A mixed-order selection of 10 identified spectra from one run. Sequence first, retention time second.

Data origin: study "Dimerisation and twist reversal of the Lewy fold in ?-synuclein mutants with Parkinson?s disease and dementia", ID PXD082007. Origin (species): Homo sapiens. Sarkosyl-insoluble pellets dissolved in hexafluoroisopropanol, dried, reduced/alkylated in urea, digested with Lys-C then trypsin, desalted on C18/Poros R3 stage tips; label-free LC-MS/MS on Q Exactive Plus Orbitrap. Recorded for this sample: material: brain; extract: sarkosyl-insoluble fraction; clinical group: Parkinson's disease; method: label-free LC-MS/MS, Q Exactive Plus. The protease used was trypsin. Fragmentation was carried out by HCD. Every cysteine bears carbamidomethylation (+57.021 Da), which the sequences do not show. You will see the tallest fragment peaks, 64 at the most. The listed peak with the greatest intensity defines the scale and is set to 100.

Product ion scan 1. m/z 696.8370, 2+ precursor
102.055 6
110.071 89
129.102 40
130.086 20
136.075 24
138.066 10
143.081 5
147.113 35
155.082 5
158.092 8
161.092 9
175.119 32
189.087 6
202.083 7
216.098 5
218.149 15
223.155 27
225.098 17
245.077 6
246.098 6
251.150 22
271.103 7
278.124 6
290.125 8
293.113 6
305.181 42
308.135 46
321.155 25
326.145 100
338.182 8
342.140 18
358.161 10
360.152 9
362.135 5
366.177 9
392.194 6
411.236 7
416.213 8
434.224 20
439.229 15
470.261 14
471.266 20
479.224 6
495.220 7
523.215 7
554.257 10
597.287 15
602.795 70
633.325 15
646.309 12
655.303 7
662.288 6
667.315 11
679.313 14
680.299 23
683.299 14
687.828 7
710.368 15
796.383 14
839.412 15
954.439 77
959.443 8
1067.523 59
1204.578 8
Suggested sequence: TSHIDELYESAK, 99%
What each peak is: 147.113 = y1 | 218.149 = y2 | 305.181 = y3 | 434.224 = y4 | 597.287 = y5 | 710.368 = y6 | 839.412 = y7 | 954.439 = y8 | 1067.523 = y9 | 1204.578 = y10 | 602.795 = y10 2+ | 646.309 = y11 2+ | 189.087 = b2 | 326.145 = b3 | 439.229 = b4 | 554.257 = b5 | 683.299 = b6 | 796.383 = b7 | 959.443 = b8 | 129.102 = y1-H2O | 130.086 = y1-NH3 | 416.213 = y4-H2O | 308.135 = b3-H2O | 161.092 = a2 | 411.236 = a4 | 655.303 = a6 | 687.828 = parent-H2O 2+ | 223.155 = int HI-CO | 225.098 = int SH | 245.077 = int DE | 251.150 = int HI | 293.113 = int YE | 338.182 = int SHI | 358.161 = int IDE | 366.177 = int HID | 495.220 = int HIDE | 102.055 = E immonium | 110.071 = H immonium | 136.075 = Y immonium
RT: 63.4 min

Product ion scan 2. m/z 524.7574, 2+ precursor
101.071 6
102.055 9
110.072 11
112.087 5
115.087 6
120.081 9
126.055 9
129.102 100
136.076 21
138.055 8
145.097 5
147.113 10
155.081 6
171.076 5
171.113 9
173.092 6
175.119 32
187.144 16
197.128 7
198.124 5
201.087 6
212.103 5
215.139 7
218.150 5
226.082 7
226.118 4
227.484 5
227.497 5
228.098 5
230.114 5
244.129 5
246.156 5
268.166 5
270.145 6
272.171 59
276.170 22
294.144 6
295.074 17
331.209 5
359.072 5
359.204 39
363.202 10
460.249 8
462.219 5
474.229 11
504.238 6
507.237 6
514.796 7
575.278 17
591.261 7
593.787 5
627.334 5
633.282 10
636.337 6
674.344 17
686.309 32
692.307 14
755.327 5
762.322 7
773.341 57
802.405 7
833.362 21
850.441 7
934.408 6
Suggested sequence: FKSPDDPSR, 99%
What each peak is: 175.119 = y1 | 359.204 = y3 | 474.229 = y4 | 686.309 = y6 | 773.341 = y7 | 276.170 = b2 | 363.202 = b3 | 575.278 = b5 | 755.327 = y7-H2O | 112.087 = R-NH3 immonium | 120.081 = F immonium
RT: 16.8 min

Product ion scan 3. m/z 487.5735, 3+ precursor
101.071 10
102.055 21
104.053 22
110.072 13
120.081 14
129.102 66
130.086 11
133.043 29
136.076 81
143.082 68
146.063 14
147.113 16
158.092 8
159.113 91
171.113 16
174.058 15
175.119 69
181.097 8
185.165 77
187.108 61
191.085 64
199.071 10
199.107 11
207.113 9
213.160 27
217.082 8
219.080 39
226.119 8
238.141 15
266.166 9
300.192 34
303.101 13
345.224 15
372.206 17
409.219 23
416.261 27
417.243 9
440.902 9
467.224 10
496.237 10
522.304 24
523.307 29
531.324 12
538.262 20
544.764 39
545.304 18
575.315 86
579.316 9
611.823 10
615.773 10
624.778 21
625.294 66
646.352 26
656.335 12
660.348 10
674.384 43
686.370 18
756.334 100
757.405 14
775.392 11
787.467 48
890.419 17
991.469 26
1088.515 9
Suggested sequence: VICPTDEDLKDR, 99%
What each peak is: 175.119 = y1 | 531.324 = y4 | 266.166 = y4 2+ | 646.352 = y5 | 775.392 = y6 | 890.419 = y7 | 991.469 = y8 | 496.237 = y8 2+ | 1088.515 = y9 | 544.764 = y9 2+ | 624.778 = y10 2+ | 213.160 = b2 | 158.092 = y1-NH3 | 615.773 = y10-H2O 2+ | 185.165 = a2 | 102.055 = E immonium | 133.043 = C(cam) immonium
RT: 48.2 min

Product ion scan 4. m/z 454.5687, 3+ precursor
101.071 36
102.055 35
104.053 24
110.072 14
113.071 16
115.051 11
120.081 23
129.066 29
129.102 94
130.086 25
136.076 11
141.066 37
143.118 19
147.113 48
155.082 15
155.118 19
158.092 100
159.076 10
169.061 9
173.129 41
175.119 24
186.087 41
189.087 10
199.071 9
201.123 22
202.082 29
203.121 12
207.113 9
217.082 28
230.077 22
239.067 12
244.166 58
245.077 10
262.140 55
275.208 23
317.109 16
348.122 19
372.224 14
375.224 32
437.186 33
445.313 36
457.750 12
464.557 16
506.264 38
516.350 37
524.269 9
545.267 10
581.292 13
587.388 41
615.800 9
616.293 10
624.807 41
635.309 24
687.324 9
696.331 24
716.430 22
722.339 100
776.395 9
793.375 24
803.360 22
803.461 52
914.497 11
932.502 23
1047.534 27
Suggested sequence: LSNDESEAAGLKK, 99%
What each peak is: 147.113 = y1 | 275.208 = y2 | 445.313 = y4 | 516.350 = y5 | 587.388 = y6 | 716.430 = y7 | 803.461 = y8 | 932.502 = y9 | 1047.534 = y10 | 524.269 = y10 2+ | 581.292 = y11 2+ | 624.807 = y12 2+ | 201.123 = b2 | 129.102 = y1-H2O | 130.086 = y1-NH3 | 914.497 = y9-H2O | 457.750 = y9-H2O 2+ | 615.800 = y12-H2O 2+ | 616.293 = y12-NH3 2+ | 173.129 = a2 | 317.109 = int SND | 102.055 = E immonium
RT: 22.2 min

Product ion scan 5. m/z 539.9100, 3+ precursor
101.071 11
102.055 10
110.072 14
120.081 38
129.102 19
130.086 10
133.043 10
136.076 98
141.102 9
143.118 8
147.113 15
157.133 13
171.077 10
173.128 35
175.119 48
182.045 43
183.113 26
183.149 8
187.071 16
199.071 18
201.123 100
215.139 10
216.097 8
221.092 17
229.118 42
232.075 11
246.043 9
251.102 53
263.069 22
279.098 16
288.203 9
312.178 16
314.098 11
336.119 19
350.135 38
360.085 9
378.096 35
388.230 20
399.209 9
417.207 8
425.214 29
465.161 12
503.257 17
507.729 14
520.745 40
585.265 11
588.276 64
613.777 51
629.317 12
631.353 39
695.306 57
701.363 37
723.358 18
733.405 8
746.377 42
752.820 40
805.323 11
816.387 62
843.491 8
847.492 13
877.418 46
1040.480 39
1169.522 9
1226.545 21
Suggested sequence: IDYGEYMDKN(deam)NVR, 98%
What each peak is: 175.119 = y1 | 388.230 = y3 | 503.257 = y4 | 631.353 = y5 | 746.377 = y6 | 877.418 = y7 | 1040.480 = y8 | 520.745 = y8 2+ | 1169.522 = y9 | 585.265 = y9 2+ | 1226.545 = y10 | 613.777 = y10 2+ | 695.306 = y11 2+ | 752.820 = y12 2+ | 229.118 = b2 | 201.123 = a2 | 187.071 = int GE | 221.092 = int YG | 251.102 = int DY-CO | 279.098 = int DY | 336.119 = int DYG | 350.135 = int YGE | 465.161 = int DYGE | 102.055 = E immonium | 136.076 = Y immonium
RT: 82.3 min

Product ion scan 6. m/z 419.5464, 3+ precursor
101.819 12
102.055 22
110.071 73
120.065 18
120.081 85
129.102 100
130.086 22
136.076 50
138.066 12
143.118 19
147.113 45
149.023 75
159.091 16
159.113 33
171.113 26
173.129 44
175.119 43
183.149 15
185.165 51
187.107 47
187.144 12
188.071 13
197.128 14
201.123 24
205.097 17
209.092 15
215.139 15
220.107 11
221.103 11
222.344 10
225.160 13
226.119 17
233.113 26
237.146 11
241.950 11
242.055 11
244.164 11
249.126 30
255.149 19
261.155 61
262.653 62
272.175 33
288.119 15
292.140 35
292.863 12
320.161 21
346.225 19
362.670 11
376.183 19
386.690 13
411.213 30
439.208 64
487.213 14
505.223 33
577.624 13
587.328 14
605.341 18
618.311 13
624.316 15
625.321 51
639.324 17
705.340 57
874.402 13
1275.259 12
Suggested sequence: PGHFISIEDNK, 99%
What each peak is: 147.113 = y1 | 261.155 = y2 | 376.183 = y3 | 505.223 = y4 | 618.311 = y5 | 705.340 = y6 | 292.140 = b3 | 439.208 = b4 | 220.107 = b4 2+ | 639.324 = b6 | 129.102 = y1-H2O | 130.086 = y1-NH3 | 487.213 = y4-H2O | 411.213 = a4 | 102.055 = E immonium | 110.071 = H immonium | 120.081 = F immonium
RT: 63.0 min

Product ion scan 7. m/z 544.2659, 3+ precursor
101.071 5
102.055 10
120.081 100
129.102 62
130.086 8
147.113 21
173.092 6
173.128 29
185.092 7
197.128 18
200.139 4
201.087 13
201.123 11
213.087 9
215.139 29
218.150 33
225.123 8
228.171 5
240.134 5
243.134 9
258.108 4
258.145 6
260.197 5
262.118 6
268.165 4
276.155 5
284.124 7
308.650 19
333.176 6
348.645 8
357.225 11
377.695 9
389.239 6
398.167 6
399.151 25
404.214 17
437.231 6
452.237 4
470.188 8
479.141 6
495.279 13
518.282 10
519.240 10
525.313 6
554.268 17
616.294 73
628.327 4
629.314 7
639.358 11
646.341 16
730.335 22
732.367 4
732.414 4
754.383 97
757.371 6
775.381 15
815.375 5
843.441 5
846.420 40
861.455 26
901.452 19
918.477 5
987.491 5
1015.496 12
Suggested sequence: TVRPANDFNPDADAK, 99%
What each peak is: 147.113 = y1 | 218.150 = y2 | 333.176 = y3 | 404.214 = y4 | 519.240 = y5 | 616.294 = y6 | 308.650 = y6 2+ | 730.335 = y7 | 201.123 = b2 | 357.225 = b3 | 525.313 = b5 | 639.358 = b6 | 754.383 = b7 | 377.695 = b7 2+ | 901.452 = b8 | 1015.496 = b9 | 129.102 = y1-H2O | 130.086 = y1-NH3 | 200.139 = y2-H2O | 173.128 = a2 | 185.092 = int PD-CO | 213.087 = int PD | 258.108 = int ADA | 262.118 = int FN | 284.124 = int PDA | 398.167 = int PAND | 399.151 = int PDAD | 470.188 = int PDADA | 120.081 = F immonium
RT: 43.7 min

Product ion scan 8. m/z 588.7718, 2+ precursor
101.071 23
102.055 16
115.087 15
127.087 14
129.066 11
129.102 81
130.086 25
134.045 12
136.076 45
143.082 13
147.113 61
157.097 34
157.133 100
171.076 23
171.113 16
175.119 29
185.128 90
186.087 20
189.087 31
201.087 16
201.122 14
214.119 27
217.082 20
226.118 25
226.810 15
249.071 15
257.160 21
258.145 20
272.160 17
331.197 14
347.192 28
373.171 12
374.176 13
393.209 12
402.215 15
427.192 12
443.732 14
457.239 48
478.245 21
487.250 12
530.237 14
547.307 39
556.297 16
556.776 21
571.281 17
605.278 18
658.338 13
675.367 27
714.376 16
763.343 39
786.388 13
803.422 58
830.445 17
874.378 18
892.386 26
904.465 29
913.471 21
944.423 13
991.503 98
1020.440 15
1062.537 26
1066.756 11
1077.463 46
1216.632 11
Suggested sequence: VGGAEGTKLDDD, 99%
What each peak is: 134.045 = y1 | 249.071 = y2 | 605.278 = y5 | 763.343 = y7 | 892.386 = y8 | 1020.440 = y10 | 1077.463 = y11 | 157.097 = b2 | 214.119 = b3 | 373.171 = y7-H2O 2+ | 874.378 = y8-H2O | 530.237 = y11-H2O 2+ | 129.102 = a2 | 186.087 = int GGA | 102.055 = E immonium
RT: 23.6 min

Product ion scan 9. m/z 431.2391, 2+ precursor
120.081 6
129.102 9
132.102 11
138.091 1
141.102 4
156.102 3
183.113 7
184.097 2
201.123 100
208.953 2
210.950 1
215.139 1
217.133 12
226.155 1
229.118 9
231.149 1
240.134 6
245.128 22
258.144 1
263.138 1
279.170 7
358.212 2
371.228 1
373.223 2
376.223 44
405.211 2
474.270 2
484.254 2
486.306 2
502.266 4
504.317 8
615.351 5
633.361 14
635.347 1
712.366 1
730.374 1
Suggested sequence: DLEKPFL, 99%
What each peak is: 132.102 = y1 | 279.170 = y2 | 376.223 = y3 | 504.317 = y4 | 633.361 = y5 | 229.118 = b2 | 730.374 = b6 | 358.212 = y3-H2O | 486.306 = y4-H2O | 615.351 = y5-H2O | 712.366 = b6-H2O | 201.123 = a2 | 217.133 = int PF-CO | 226.155 = int KP | 240.134 = int EK-H2O | 245.128 = int PF | 258.144 = int EK | 371.228 = int LEK | 373.223 = int KPF | 502.266 = int EKPF | 120.081 = F immonium
RT: 119.7 min

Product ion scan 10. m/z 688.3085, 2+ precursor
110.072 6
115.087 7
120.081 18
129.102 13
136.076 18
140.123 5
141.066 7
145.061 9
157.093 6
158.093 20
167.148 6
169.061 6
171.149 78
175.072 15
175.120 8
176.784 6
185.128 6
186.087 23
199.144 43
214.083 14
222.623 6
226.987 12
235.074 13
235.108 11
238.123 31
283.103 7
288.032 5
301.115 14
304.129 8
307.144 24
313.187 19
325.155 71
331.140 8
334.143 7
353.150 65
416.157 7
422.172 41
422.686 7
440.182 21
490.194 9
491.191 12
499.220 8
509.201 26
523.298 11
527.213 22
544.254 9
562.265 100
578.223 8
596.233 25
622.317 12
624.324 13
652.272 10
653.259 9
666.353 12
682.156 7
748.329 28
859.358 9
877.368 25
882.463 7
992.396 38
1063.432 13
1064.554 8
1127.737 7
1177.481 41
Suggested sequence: VVNADEGEPGTCK, 99%
What each peak is: 307.144 = y2 | 562.265 = y5 | 748.329 = y7 | 877.368 = y8 | 992.396 = y9 | 1063.432 = y10 | 1177.481 = y11 | 199.144 = b2 | 313.187 = b3 | 129.102 = y1-H2O | 544.254 = y5-H2O | 859.358 = y8-H2O | 171.149 = a2 | 301.115 = int NAD | 416.157 = int PGTC
RT: 17.9 min